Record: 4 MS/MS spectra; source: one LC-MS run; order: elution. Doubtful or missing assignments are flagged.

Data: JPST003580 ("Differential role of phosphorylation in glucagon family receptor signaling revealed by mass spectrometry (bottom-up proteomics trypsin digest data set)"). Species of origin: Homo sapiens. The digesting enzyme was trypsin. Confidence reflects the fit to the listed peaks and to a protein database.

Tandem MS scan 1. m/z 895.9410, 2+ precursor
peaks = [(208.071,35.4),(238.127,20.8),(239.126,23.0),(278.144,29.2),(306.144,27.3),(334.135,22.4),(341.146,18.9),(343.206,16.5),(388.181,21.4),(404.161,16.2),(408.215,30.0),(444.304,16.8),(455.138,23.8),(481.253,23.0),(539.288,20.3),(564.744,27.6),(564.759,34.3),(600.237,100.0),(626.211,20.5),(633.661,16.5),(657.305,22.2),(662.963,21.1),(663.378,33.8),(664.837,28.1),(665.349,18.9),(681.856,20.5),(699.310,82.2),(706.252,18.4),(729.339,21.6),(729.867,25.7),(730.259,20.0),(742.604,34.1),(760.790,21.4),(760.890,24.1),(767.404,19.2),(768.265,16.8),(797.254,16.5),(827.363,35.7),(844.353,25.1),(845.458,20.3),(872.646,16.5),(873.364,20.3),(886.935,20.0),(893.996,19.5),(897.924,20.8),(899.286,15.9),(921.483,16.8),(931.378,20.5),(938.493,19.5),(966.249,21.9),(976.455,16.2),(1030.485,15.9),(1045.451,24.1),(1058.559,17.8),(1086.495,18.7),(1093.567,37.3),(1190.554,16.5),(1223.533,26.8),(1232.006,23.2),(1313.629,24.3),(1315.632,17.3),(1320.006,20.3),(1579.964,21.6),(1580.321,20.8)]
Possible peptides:
1. [+57.0215]-FEEHVQSVDIAAFNK (very weak)
Fragment matches: 600.237 is b4, 699.310 is b5, 827.363 is b6, 564.759 is b9 2+, 663.378 is y6, 408.215 is y3, 664.837 is y12 2+, 306.144 is a2, 334.135 is b2, 886.935 is precursor-H2O 2+

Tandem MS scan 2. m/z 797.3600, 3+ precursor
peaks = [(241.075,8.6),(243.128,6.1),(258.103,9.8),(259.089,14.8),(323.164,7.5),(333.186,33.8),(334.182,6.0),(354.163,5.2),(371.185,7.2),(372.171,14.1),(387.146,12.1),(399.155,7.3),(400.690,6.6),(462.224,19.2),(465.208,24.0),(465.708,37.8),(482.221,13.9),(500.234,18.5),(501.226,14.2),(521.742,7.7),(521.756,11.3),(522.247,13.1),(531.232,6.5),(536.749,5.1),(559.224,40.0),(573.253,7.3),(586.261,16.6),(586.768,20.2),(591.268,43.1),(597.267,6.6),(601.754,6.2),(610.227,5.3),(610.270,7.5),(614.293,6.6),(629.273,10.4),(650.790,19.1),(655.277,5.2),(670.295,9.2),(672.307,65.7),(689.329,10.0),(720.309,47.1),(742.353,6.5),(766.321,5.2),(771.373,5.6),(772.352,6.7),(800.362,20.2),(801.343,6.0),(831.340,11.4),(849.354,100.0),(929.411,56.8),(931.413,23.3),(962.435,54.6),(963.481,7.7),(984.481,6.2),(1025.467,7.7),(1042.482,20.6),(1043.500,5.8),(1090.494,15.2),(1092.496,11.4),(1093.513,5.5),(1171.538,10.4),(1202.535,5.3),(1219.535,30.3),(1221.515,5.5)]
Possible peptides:
1. M[+57.0215]QQNIQELEEQLEEEESAR (very weak)
2. [+57.0215]-MQQNIQELEEQLEEEESAR (very weak)
Localization is not certain.
Fragment matches (top candidate): 849.354 is y7, 672.307 is b5, 929.411 is b7, 962.435 is y8, 720.309 is y6, 591.268 is y5, 559.224 is b4, 333.186 is y3, 1219.535 is y10, 1042.482 is b8, 800.362 is b6, 462.224 is y4, 500.234 is internal QELE, 1090.494 is y9, 259.089 is internal EE, 372.171 is internal ELE, 387.146 is internal EEQ, 1092.496 is y18-H2O 2+, 831.340 is y7-H2O, 1171.538 is b9, 1025.467 is b8-NH3, 610.270 is y10 2+, 573.253 is y5-H2O, 531.232 is a4, 601.754 is y10-NH3 2+, 655.277 is b5-NH3, 354.163 is internal ELE-H2O, 536.749 is y9-H2O 2+

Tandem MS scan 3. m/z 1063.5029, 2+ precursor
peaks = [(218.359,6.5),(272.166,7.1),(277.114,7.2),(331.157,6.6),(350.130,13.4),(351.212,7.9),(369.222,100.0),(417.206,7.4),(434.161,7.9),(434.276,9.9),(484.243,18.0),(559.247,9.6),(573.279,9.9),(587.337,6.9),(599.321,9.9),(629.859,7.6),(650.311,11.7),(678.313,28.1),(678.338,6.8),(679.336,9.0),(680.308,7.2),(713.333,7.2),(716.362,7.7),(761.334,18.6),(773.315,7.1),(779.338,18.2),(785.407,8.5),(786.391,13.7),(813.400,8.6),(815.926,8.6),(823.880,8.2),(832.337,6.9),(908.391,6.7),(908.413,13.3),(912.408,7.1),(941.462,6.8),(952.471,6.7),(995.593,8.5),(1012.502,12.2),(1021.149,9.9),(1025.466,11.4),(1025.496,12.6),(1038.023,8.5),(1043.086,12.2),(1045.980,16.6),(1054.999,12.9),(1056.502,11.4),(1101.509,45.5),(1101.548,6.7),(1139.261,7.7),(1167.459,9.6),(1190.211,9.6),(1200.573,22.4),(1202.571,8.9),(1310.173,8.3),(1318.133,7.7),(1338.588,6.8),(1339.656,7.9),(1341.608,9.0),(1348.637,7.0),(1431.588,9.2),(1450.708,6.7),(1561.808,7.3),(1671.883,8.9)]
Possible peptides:
1. [+57.0215]-YETNLTFVGC[+57.0215]VGMLDPPR (very weak)
Fragment matches: 369.222 is y3, 1101.509 is y10, 678.313 is b5, 1200.573 is y11, 761.334 is b6-H2O, 779.338 is b6, 484.243 is y4, 350.130 is b2, 908.413 is b7-H2O, 1054.999 is precursor-NH3 2+, 1025.496 is b8, 650.311 is a5, 1341.608 is b11, 785.407 is y7, 351.212 is y3-H2O, 1561.808 is y14, 272.166 is y2

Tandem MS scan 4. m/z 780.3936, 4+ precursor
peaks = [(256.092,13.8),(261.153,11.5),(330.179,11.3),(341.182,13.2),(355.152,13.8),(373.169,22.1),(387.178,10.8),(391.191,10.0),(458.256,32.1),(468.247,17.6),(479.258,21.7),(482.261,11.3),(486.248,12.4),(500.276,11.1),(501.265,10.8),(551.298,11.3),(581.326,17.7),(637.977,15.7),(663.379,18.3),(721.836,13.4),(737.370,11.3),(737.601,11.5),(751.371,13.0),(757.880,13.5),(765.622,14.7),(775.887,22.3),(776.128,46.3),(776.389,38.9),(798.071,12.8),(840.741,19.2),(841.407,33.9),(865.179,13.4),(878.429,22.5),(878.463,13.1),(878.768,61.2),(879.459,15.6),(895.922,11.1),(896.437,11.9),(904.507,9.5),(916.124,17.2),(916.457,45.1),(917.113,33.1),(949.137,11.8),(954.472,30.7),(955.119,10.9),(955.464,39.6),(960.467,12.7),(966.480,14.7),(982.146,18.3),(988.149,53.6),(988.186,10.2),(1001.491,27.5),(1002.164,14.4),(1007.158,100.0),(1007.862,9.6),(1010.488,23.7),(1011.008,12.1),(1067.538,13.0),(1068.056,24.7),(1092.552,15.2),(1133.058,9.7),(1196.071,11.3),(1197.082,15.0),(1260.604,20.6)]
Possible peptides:
1. VGTDLLEEEITKFEEH[+57.0215]VQSVDIAAFNK (weak)
2. VGTDLLEEEITKFEE[+57.0215]HVQSVDIAAFNK (very weak)
Localization is not certain.
Fragment matches (top candidate): 1007.158 is y26 3+, 878.768 is y22 3+ 13C, 988.149 is y25 3+, 776.128 is precursor-NH3 4+, 916.457 is y23 3+ 13C, 955.464 is b16-H2O 2+, 458.256 is a5, 954.472 is y24 3+, 1001.491 is y17-H2O 2+, 1010.488 is y17 2+, 878.429 is y22 3+, 775.887 is precursor-H2O 4+, 373.169 is b4, 479.258 is y4, 1260.604 is y21 2+, 840.741 is y21 3+, 663.379 is y6, 581.326 is b6-H2O, 468.247 is b5-H2O, 916.124 is y23 3+, 1092.552 is y10, 355.152 is b4-H2O, 757.880 is y13 2+, 486.248 is b5, 261.153 is y2, 1196.071 is y20 2+, 895.922 is y15 2+, 391.191 is y3-NH3